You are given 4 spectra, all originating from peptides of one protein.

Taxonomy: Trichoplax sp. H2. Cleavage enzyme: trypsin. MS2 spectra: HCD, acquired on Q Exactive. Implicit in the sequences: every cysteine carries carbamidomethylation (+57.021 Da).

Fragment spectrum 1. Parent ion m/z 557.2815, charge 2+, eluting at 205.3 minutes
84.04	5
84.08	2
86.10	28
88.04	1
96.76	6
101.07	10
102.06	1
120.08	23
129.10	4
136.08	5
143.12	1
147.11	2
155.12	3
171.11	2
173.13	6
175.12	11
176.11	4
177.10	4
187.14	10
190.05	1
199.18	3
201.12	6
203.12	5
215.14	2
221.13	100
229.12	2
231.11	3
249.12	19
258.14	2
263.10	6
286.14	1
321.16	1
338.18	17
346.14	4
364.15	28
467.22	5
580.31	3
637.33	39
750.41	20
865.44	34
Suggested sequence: TFDLGIEYR 0.99
Ion assignments:
84.04	5	imm. E-H2O
84.08	2	none
86.10	28	imm. L/I
88.04	1	imm. D
96.76	6	none
101.07	10	none
102.06	1	imm. E
120.08	23	imm. F
129.10	4	none
136.08	5	imm. Y
143.12	1	internal LG-CO
147.11	2	none
155.12	3	none
171.11	2	internal LG
173.13	6	none
175.12	11	y1
176.11	4	none
177.10	4	none
187.14	10	none
190.05	1	none
199.18	3	none
201.12	6	internal DL-CO
203.12	5	none
215.14	2	none
221.13	100	a2
229.12	2	internal DL
231.11	3	b2-H2O
249.12	19	b2
258.14	2	none
263.10	6	internal FD
286.14	1	internal DLG
321.16	1	y2-NH3
338.18	17	y2
346.14	4	b3-H2O
364.15	28	b3
467.22	5	y3
580.31	3	y4
637.33	39	y5
750.41	20	y6
865.44	34	y7

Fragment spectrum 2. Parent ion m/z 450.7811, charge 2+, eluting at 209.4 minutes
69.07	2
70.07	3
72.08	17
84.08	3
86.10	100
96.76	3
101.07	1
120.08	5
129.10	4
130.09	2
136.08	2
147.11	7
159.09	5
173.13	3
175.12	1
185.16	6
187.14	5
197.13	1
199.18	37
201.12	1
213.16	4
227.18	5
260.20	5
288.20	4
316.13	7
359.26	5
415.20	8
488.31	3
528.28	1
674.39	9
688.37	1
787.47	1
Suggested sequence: IIWEVIK 0.99
Ion assignments:
69.07	2	none
70.07	3	none
72.08	17	imm. V
84.08	3	imm. K-NH3
86.10	100	imm. L/I
96.76	3	none
101.07	1	none
120.08	5	none
129.10	4	y1-H2O
130.09	2	y1-NH3
136.08	2	none
147.11	7	y1
159.09	5	imm. W
173.13	3	none
175.12	1	none
185.16	6	internal VI-CO
187.14	5	none
197.13	1	none
199.18	37	a2
201.12	1	none
213.16	4	internal VI
227.18	5	b2
260.20	5	y2
288.20	4	none
316.13	7	internal WE
359.26	5	y3
415.20	8	internal WEV
488.31	3	y4
528.28	1	internal IWEV
674.39	9	y5
688.37	1	none
787.47	1	y6

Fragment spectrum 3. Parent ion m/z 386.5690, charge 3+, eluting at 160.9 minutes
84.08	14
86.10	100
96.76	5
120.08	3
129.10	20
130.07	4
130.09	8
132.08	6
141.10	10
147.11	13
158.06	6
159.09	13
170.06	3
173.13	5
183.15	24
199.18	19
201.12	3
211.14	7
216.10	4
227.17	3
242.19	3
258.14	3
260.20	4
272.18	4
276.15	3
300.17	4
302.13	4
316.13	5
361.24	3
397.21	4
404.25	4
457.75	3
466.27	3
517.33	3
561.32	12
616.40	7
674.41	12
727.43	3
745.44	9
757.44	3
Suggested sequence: IIWEVIKEK 0.99
Ion assignments:
84.08	14	imm. K-NH3
86.10	100	imm. L/I
96.76	5	none
120.08	3	none
129.10	20	y1-H2O
130.07	4	none
130.09	8	y1-NH3
132.08	6	none
141.10	10	none
147.11	13	y1
158.06	6	none
159.09	13	imm. W
170.06	3	none
173.13	5	none
183.15	24	none
199.18	19	a2
201.12	3	none
211.14	7	none
216.10	4	none
227.17	3	b2
242.19	3	internal IK
258.14	3	y2-H2O
260.20	4	none
272.18	4	internal IW-CO
276.15	3	y2
300.17	4	internal IW
302.13	4	none
316.13	5	internal WE
361.24	3	none
397.21	4	none
404.25	4	y3
457.75	3	y7-NH3^2
466.27	3	y7^2
517.33	3	y4
561.32	12	none
616.40	7	y5
674.41	12	none
727.43	3	y6-H2O
745.44	9	y6
757.44	3	none

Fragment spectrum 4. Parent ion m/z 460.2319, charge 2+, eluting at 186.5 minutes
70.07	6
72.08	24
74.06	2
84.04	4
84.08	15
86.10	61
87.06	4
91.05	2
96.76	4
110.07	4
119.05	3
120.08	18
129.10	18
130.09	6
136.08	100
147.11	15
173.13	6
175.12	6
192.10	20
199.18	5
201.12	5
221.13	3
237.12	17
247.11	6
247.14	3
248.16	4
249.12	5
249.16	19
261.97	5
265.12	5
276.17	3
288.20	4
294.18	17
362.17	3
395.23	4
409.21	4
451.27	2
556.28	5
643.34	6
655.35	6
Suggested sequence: YTVFDFK 0.99
Ion assignments:
70.07	6	none
72.08	24	imm. V
74.06	2	imm. T
84.04	4	none
84.08	15	imm. K-NH3
86.10	61	none
87.06	4	none
91.05	2	none
96.76	4	none
110.07	4	none
119.05	3	none
120.08	18	imm. F
129.10	18	y1-H2O
130.09	6	y1-NH3
136.08	100	imm. Y
147.11	15	y1
173.13	6	internal TV-CO
175.12	6	none
192.10	20	none
199.18	5	none
201.12	5	internal TV
221.13	3	none
237.12	17	a2
247.11	6	b2-H2O
247.14	3	internal VF
248.16	4	none
249.12	5	none
249.16	19	none
261.97	5	none
265.12	5	b2
276.17	3	y2-H2O
288.20	4	none
294.18	17	y2
362.17	3	internal VFD
395.23	4	none
409.21	4	y3
451.27	2	none
556.28	5	y4
643.34	6	none
655.35	6	y5

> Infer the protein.
Isocitrate dehydrogenase [NADP] (TRIADDRAFT_35221, B3RKG9, Trichoplax adhaerens).

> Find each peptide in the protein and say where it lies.
IIWEVIK (4-10), IIWEVIKEK (4-12), TFDLGIEYR (24-32), YTVFDFK (150-156).

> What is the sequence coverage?
Coverage by residue: 25 of 397 (6%).